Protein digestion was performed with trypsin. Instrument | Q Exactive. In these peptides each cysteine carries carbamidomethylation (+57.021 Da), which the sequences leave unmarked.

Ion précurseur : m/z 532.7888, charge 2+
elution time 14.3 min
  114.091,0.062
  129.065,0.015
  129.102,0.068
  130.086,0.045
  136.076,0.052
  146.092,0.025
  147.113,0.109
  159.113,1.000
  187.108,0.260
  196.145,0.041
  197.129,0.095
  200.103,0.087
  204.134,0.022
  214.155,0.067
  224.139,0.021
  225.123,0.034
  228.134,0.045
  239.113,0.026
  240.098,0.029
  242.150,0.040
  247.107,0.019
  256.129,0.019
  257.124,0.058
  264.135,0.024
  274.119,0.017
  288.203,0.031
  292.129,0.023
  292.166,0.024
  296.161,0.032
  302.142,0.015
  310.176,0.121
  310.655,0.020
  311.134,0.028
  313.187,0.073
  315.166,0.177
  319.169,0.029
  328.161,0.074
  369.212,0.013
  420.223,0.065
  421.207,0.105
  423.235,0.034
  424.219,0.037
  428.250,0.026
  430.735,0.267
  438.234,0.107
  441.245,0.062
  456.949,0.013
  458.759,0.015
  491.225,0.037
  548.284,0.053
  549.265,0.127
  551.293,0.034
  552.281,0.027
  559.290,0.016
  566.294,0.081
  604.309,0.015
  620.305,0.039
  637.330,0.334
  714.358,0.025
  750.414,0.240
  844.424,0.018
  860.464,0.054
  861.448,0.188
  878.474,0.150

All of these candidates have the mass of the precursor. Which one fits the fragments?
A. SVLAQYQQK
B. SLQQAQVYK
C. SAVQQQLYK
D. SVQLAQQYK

SVQLAQQYK, candidate D.

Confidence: confident, 99%
Annotated peaks:
| m/z | ion |
|---|---|
| 147.113 | y1 |
| 310.176 | y2 |
| 438.234 | y3 |
| 566.294 | y4 |
| 637.330 | y5 |
| 319.169 | y5++ |
| 750.414 | y6 |
| 878.474 | y7 |
| 187.108 | b2 |
| 315.166 | b3 |
| 428.250 | b4 |
| 129.102 | y1-H2O |
| 130.086 | y1-NH3 |
| 292.166 | y2-H2O |
| 420.223 | y3-H2O |
| 421.207 | y3-NH3 |
| 548.284 | y4-H2O |
| 549.265 | y4-NH3 |
| 620.305 | y5-NH3 |
| 310.655 | y5-NH3++ |
| 861.448 | y7-NH3 |
| 159.113 | a2 |
| 200.103 | internal AQ |
| 214.155 | internal QL-CO |
| 228.134 | internal VQ |
| 242.150 | internal QL |
| 257.124 | internal QQ |
| 264.135 | internal QY-CO |
| 292.129 | internal QY |
| 313.187 | internal QLA |
| 328.161 | internal AQQ |
| 441.245 | internal QLAQ |
| 491.225 | internal AQQY |
| 136.076 | imm. Y |